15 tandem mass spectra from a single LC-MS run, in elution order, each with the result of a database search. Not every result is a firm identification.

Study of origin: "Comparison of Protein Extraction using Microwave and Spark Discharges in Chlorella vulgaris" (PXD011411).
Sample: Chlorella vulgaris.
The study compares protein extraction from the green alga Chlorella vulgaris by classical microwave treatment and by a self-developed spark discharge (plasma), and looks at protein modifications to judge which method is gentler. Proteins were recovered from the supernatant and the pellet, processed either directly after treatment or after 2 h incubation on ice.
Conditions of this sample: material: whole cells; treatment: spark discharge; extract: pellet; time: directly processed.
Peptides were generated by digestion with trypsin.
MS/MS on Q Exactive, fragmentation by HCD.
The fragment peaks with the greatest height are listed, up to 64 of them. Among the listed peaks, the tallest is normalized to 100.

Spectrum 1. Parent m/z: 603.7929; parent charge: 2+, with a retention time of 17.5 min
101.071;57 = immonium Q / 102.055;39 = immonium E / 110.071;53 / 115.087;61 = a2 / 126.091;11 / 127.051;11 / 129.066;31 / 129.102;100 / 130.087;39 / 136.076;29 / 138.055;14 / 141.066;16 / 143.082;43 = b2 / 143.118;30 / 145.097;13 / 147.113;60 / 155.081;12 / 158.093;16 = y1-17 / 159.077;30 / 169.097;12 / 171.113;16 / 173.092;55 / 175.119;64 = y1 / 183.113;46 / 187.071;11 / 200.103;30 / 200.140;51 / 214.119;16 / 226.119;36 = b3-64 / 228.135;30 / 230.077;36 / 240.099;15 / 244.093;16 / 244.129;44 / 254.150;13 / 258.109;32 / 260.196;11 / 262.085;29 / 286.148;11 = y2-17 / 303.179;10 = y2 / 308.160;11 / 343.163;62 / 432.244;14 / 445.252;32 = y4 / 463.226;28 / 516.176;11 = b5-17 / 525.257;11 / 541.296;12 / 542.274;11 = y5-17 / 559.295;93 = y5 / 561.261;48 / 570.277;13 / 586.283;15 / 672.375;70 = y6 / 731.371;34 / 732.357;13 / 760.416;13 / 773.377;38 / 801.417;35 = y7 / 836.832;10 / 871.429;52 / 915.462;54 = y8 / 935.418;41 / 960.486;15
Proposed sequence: AAM[+15.9949]NEINAAQR as its M+2 isotope
ID confidence: 99%
Residues the ladder does not order: none

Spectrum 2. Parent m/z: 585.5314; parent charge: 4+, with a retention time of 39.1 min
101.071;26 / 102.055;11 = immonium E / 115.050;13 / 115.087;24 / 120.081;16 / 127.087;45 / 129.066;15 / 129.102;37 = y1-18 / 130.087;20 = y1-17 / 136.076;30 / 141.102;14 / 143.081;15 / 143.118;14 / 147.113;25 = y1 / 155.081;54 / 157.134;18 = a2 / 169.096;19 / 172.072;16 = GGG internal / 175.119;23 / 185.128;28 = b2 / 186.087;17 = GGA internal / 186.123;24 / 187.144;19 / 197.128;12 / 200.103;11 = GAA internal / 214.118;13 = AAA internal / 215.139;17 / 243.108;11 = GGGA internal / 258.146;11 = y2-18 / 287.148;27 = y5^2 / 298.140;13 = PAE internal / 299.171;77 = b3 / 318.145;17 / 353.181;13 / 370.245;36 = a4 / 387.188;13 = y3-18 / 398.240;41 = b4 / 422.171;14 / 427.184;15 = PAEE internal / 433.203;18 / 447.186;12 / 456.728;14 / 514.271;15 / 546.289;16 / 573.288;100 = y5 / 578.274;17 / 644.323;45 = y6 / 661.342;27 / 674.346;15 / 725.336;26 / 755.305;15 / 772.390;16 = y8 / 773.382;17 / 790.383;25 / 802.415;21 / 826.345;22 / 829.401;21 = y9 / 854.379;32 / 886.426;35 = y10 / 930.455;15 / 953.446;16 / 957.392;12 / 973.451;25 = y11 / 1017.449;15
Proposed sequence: LANVPSGGGGGGGGGGAAASGGGAAPAEEK as its M+1 isotope
ID confidence: 90%
Residues the ladder does not order: L1-A2, P5-A19, G23-A24, P26-E29

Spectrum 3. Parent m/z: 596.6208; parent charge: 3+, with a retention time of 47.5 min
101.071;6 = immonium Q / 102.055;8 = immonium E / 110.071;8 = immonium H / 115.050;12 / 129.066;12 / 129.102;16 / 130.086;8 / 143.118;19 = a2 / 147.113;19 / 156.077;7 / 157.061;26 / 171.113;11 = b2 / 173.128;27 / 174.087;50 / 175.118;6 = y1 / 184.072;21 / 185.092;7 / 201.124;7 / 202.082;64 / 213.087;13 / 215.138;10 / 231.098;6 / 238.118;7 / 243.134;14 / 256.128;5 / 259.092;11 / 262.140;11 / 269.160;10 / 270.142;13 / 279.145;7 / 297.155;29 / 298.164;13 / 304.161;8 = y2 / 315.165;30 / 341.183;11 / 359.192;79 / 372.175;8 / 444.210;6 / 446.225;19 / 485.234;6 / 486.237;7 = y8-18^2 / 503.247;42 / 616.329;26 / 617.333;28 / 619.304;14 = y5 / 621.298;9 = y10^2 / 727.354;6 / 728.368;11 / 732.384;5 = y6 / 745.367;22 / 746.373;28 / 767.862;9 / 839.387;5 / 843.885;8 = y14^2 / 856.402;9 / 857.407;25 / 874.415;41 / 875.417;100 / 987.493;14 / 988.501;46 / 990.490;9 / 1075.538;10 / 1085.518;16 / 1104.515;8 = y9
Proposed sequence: VAQM[+15.9949]VHDQELSVEER as its M+2 isotope
ID confidence: 85%
Residues the ladder does not order: Q3-V5, D7-E9, S11-E13

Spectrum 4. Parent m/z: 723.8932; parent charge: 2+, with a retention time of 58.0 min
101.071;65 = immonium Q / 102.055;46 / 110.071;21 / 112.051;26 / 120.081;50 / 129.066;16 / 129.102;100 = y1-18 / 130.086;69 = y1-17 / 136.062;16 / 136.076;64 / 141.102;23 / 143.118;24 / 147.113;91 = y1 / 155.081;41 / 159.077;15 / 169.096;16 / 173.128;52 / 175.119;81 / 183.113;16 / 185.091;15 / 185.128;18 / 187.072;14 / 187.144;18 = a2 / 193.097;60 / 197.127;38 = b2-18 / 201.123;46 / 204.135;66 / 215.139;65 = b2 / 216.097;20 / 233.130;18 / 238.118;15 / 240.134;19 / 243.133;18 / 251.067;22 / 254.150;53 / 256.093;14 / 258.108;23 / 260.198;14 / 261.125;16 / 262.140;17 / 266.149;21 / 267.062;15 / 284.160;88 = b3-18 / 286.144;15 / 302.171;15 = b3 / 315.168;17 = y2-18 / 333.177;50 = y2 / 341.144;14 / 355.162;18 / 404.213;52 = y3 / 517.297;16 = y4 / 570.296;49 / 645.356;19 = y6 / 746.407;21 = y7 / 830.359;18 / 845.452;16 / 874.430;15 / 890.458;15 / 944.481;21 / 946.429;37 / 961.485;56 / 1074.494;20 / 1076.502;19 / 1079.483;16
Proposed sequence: LTSLASQTGALAE[+57.0215]K
ID confidence: 75%

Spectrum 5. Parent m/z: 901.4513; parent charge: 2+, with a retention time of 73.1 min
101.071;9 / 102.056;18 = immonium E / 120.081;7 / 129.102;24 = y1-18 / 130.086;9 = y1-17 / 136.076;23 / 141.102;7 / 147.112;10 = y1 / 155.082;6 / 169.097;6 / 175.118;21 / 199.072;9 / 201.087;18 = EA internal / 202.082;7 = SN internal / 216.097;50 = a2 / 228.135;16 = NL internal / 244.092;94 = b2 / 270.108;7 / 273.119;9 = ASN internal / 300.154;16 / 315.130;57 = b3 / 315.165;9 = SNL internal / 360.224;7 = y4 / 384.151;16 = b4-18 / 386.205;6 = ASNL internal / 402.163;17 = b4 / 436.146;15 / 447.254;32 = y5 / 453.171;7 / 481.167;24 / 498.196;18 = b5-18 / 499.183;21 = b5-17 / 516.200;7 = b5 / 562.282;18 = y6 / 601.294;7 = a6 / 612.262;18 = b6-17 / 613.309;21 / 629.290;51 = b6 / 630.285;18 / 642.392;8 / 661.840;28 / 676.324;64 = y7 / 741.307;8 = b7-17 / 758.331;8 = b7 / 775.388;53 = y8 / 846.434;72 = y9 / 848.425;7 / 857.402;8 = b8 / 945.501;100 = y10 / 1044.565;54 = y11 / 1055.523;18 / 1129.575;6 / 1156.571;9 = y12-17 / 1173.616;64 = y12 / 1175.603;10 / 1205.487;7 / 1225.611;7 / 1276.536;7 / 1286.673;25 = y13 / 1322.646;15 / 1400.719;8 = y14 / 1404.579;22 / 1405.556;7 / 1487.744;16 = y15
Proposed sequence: [+57.0215]-GEASNLEVVAVNDSGGVK
ID confidence: 45%
Runners-up: GE[+57.0215]ASNLEVVAVNDSGGVK [25%]

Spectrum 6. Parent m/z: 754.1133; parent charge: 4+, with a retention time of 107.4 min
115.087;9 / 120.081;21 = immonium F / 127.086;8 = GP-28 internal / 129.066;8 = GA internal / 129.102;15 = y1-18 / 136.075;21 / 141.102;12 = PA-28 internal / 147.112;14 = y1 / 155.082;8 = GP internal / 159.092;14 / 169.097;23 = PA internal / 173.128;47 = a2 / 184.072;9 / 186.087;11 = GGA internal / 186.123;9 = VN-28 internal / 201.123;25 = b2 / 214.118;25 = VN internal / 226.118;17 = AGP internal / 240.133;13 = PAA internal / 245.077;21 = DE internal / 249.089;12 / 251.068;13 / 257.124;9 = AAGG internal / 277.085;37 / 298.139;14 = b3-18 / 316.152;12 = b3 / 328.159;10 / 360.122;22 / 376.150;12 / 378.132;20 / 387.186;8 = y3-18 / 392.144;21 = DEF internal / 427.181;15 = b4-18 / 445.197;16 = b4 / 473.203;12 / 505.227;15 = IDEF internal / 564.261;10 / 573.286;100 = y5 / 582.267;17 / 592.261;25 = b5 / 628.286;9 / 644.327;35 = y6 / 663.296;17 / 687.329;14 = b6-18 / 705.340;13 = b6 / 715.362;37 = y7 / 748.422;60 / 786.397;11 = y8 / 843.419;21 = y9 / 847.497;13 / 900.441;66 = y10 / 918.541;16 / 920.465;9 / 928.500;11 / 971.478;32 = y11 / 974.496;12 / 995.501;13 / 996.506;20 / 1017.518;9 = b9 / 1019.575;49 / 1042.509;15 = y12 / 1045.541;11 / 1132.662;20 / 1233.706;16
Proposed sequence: SIDEFIVNVGSGGGGGGGGGAGPAAAGGAAAPAEEK as its M+1 isotope
ID confidence: 90%
Residues the ladder does not order: S1-I2, V7-V9, G10-A24, P32-E35

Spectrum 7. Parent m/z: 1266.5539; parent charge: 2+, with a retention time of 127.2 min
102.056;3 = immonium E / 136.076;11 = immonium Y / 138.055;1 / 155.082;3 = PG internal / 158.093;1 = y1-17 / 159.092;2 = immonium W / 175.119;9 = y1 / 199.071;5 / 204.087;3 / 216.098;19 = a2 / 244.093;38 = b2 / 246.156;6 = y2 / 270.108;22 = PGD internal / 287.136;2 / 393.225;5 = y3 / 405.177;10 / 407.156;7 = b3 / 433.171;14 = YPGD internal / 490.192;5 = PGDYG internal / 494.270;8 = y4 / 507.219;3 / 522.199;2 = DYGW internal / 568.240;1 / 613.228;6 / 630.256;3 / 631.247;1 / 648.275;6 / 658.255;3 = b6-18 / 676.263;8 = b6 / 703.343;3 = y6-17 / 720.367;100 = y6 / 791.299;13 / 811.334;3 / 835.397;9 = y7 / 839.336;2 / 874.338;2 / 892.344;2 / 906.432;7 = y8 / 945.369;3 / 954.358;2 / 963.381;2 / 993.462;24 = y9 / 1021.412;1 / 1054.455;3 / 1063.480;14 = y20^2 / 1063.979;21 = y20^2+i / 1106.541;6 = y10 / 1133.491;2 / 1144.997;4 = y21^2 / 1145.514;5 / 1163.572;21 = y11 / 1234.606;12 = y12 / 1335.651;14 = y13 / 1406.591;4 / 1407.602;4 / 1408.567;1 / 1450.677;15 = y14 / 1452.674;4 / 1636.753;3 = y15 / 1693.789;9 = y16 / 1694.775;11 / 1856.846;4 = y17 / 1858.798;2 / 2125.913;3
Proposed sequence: [+57.0215]-GEYPGDYGWDTAGLSADPETFAR
ID confidence: 60%
Runners-up: GE[+57.0215]YPGDYGWDTAGLSADPETFAR [10%]

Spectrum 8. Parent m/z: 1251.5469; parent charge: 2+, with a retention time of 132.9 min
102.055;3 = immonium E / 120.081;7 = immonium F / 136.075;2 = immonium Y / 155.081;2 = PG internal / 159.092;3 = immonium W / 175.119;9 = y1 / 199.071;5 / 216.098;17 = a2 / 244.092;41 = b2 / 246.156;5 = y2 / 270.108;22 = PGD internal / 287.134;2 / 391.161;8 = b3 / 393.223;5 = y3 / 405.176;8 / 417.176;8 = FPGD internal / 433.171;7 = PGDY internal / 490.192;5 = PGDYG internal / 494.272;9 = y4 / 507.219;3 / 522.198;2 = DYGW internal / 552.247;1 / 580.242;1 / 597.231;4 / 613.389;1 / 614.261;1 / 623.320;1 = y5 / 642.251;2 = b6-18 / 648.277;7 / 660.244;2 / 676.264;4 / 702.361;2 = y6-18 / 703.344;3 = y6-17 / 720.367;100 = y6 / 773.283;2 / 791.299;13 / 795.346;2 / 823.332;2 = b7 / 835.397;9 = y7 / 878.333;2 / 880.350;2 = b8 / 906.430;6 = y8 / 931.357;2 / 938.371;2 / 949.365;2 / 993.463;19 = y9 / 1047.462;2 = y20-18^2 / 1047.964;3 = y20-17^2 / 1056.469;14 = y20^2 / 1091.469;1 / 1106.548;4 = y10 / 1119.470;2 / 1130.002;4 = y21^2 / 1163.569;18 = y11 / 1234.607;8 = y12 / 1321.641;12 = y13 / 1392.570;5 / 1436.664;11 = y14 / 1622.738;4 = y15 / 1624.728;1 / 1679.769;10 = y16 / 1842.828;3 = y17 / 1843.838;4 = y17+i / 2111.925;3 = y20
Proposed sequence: [+57.0215]-GEFPGDYGWDSAGLSADPETFAR
ID confidence: 65%
Runners-up: GE[+57.0215]FPGDYGWDSAGLSADPETFAR [5%]

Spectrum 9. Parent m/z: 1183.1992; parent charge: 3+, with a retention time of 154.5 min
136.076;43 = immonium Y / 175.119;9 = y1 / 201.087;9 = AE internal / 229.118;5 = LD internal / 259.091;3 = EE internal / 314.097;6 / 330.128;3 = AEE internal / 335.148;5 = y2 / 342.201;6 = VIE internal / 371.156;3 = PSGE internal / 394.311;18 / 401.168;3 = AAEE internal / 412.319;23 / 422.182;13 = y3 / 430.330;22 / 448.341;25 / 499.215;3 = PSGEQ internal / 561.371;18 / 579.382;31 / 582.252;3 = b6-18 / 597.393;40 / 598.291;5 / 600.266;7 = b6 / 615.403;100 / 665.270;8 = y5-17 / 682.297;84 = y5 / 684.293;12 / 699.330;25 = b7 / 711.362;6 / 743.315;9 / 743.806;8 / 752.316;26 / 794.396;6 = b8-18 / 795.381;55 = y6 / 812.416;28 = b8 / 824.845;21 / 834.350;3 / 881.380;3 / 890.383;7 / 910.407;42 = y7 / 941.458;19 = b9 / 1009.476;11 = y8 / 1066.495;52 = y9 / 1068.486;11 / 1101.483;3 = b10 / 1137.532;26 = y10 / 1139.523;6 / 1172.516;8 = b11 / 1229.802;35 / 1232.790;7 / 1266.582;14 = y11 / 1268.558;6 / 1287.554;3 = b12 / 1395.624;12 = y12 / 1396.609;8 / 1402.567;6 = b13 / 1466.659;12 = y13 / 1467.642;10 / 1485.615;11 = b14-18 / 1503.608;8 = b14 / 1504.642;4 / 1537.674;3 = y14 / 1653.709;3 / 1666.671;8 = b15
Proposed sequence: TPSGEQVIEC[+57.0215]ADDTYILDAAEEAGVDLPYSC[+57.0215]R as its M+3 isotope
ID confidence: 98%
Residues the ladder does not order: T1-Q6, I16-D18, P28-Y29

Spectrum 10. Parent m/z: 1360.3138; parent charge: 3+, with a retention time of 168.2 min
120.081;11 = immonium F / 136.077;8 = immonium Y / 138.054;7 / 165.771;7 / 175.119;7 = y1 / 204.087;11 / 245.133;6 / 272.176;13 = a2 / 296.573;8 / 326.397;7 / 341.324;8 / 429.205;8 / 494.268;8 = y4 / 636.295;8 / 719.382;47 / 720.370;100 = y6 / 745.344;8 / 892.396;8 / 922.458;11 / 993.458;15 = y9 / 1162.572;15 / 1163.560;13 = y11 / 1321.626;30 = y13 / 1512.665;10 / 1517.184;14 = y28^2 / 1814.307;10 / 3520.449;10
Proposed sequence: WLGPFSEGAVPSYLKGEFPGDYGWDSAGLSADPETFAR as its M+2 isotope
ID confidence: 60%

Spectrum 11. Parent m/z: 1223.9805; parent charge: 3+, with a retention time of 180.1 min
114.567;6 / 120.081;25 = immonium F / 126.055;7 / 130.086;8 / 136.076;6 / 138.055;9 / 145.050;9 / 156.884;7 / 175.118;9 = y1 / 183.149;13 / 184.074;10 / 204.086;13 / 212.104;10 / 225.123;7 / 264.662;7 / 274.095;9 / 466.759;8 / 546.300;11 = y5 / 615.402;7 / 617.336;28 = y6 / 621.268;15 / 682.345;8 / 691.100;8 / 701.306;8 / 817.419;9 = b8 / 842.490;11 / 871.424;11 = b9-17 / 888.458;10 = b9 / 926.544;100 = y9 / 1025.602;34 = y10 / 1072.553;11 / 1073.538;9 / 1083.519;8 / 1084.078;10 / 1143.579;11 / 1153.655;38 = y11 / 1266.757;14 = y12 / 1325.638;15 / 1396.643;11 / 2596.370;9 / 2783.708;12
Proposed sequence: FTNQGGIVAPQTSVEDLDELSSLLQVPLVAGTVNR as its M+2 isotope
ID confidence: 90%
Residues the ladder does not order: F1-V8, P10-L23, P27-V29, G31-N34

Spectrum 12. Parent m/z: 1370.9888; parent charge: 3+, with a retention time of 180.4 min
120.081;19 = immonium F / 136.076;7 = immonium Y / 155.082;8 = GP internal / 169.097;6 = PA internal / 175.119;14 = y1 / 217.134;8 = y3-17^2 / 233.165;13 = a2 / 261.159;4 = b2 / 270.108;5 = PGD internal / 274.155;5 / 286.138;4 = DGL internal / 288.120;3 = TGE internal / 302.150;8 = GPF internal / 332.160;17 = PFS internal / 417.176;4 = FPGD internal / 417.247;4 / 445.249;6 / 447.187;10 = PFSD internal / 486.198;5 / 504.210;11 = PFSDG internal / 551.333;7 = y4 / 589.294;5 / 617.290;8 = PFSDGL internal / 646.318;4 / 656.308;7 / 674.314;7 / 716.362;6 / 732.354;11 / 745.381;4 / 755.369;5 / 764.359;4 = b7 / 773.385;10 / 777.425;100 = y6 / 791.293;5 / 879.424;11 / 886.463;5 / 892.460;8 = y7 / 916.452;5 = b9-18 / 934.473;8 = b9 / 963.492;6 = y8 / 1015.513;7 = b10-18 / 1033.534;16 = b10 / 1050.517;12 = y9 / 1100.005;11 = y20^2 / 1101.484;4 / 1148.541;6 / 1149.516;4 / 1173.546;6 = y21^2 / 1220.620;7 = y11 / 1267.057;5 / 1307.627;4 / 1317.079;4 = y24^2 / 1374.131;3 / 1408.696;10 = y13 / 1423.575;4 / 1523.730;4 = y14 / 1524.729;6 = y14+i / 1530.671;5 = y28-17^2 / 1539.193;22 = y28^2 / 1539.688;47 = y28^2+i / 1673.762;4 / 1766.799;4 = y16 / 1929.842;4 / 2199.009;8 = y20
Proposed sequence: FLGPFSDGLVPAYLTGEFPGDYGWDTSGLSADPETFKR as its M+1 isotope
ID confidence: 90%
Residues the ladder does not order: F1-L2, G3-D7, G8-L9, P11-L14, T15-E17, P19-Y22, G23-W24, T26-S27, G28-L29, P33-E34, T35-K37

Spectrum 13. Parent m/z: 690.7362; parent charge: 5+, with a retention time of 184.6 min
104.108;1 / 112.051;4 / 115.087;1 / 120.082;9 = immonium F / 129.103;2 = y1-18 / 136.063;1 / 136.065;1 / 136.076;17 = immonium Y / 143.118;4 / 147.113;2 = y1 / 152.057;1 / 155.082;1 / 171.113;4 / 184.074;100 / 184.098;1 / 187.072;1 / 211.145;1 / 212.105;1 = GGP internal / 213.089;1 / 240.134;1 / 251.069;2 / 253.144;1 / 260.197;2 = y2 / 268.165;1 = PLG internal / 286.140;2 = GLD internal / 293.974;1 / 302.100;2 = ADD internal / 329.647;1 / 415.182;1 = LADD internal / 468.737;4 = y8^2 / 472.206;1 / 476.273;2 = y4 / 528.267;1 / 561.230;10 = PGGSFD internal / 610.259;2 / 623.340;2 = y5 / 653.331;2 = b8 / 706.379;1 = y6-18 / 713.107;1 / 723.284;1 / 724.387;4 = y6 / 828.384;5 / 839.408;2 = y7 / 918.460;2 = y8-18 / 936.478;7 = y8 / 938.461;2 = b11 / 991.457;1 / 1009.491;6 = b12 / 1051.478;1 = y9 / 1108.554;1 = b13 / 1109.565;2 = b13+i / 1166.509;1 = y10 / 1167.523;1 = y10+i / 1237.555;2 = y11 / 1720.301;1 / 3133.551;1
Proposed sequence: VN[+0.9840]GGPAGVGLDAVYPGGSFDPLGLADDPDTFSELK as its M+1 isotope
ID confidence: 90%
Residues the ladder does not order: V1-V8, G9-D11, Y14-L24, S32-E33

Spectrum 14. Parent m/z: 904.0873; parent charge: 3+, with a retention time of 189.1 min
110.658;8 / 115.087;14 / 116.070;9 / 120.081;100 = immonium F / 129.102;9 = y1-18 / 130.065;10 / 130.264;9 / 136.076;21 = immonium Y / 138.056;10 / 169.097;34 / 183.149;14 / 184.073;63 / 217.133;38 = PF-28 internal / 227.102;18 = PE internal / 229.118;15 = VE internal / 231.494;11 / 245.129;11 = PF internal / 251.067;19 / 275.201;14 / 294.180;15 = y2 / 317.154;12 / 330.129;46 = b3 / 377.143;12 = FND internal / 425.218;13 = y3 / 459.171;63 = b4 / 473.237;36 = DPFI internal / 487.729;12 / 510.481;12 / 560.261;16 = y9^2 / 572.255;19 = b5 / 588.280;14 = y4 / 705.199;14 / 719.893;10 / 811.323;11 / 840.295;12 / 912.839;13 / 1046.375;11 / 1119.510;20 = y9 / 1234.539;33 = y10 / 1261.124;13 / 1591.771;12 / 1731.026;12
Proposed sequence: DDVEIVAFNDPFIDPEYAAYMFK as its M+1 isotope
ID confidence: 90%
Residues the ladder does not order: D1-V3, V6-I13, P15-A19, F22-K23

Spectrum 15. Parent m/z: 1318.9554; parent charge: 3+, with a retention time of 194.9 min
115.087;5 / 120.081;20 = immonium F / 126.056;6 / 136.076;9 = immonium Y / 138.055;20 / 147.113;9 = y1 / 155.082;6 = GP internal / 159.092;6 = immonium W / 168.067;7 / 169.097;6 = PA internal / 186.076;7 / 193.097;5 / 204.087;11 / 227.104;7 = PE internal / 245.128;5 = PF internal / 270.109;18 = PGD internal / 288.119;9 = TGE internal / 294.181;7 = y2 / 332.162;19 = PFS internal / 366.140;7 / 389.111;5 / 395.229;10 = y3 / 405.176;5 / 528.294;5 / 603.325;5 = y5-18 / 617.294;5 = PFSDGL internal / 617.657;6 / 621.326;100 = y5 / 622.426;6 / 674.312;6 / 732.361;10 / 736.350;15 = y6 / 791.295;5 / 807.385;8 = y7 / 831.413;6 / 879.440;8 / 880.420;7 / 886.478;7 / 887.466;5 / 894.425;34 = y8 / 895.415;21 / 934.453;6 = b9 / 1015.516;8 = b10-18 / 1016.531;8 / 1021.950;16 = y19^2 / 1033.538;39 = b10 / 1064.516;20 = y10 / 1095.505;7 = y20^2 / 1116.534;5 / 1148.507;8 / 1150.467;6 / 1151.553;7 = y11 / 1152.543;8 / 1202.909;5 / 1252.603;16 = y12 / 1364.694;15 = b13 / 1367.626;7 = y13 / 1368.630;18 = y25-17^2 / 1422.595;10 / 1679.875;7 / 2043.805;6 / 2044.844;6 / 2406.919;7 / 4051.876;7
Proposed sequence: FLGPFSDGLVPAYLTGEFPGDYGWDTSGLSADPETFK as its M+1 isotope
ID confidence: 90%
Residues the ladder does not order: F1-L9, P11-Y13, L14-E17, P19-W24, G28-L29, P33-E34